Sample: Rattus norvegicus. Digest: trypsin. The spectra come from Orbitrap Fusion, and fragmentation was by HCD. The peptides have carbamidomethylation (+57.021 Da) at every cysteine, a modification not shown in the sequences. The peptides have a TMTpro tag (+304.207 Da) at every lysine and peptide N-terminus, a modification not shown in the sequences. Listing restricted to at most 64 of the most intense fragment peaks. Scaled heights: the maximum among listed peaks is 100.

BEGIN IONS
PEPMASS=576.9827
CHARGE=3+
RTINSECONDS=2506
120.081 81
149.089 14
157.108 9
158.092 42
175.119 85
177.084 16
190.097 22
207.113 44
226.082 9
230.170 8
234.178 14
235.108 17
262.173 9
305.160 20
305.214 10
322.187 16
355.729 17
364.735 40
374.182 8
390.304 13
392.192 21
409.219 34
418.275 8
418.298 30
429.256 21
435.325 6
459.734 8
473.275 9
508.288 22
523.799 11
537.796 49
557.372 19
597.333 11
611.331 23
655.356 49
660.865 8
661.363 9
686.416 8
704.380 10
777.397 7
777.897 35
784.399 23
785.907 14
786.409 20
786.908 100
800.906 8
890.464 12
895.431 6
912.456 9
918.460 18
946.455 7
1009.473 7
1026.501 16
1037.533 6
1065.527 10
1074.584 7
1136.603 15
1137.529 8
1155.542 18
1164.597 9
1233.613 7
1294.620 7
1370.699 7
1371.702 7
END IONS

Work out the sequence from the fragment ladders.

The 3+ precursor ion, m/z 576.9827, has neutral mass 1727.926 Da.

y series, read from the C-terminus, starting from water plus a proton (19.018):
y1 175.119: +156.101 = R
y2 322.187: +147.068 = F
y3 409.219: +87.032 = S
y4 508.288: +99.069 = V
y5 655.356: +147.068 = F
y6 784.399: +129.043 = E
y7 912.456: +128.057 = Q
y8 1026.501: +114.045 = N
y9 1155.542: +129.041 = E
Going from the last y ion to the whole peptide (MH+): 573.39 = a gap that could be L/I + R, after taking off the terminal +304.21

The b ions, taken from the N-terminus, build up from a proton (1.007):
b1 418.298: +417.291 = L/I with the terminal +304.21
b ion 1074.584: +656.286 = a gap of unknown composition

Given the precursor mass, the b ion at 418.298 and the y ion at 1155.542 break bonds that are 156.10 apart: R

LRENQEFVSFR is the matched peptide, and its calculated mass is 1727.928 Da. Note that the steps do not separate L from I.

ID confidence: 99%
Fragment assignments: y1 = 175.12; y2 = 322.19; y3 = 409.22; y4 = 508.29; y5 = 655.36; y6 = 784.40; y7 = 912.46; y8 = 1026.50; y9 = 1155.54; b1 = 418.30; b5²⁺ = 473.28; b6 = 1074.58; b6²⁺ = 537.80; b7²⁺ = 611.33; b8²⁺ = 660.87; b9²⁺ = 704.38; y1-H2O = 157.11; y1-NH3 = 158.09; y2-NH3 = 305.16; y3-NH3 = 392.19; y7-NH3 = 895.43; y8-NH3 = 1009.47; y9-H2O = 1137.53; y10-NH3 = 1294.62; b2-NH3 = 557.37; b3-NH3 = 686.42; a1 = 390.30; internal-SF-CO = 207.11; internal-SF = 235.11; Imm-F = 120.08; whole tag = 305.21; b8²⁺ iso1 = 661.36